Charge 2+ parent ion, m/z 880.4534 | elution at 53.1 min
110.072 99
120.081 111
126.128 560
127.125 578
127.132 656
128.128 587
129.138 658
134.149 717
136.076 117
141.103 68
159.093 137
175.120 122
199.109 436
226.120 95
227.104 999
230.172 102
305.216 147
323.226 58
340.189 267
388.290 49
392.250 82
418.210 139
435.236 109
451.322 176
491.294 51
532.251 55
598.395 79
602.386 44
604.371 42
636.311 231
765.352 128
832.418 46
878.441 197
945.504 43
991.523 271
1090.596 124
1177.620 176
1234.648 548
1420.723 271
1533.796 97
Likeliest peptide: PELWGSVLLESNPYR
Probability: 90%
Molecular formula: C81H122N20O24 | Calculated mass: 1758.8941 Da | Matched intensity: 47% | Bond coverage: 11 of 14 | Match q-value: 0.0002 | Precursor neutral mass: 1758.892 Da | Specificity: one end was not made by the enzyme | Residues whose order the peaks leave open: P1-E2, S11-N12, P13-Y14
Identified fragments:
* 227.104 = b2
* 1234.648 = y11
* 199.109 = a2
* 1420.723 = y12
* 991.523 = y8
* 340.189 = b3
* 636.311 = y5
* 878.441 = y7
* 1177.620 = y10
* 418.210 = y3-NH3
* 159.093 = W immonium
* 765.352 = y6
* 1090.596 = y9
* 175.120 = y1
* 136.076 = Y immonium
* 435.236 = y3
* 1533.796 = y13
* 532.251 = y4-NH3

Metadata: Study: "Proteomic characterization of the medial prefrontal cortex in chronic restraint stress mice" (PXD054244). The sample comes from Mus musculus. Sample details: material: medial prefrontal cortex. Peptides were generated by digestion with trypsin. Source instrument: Orbitrap Fusion Lumos.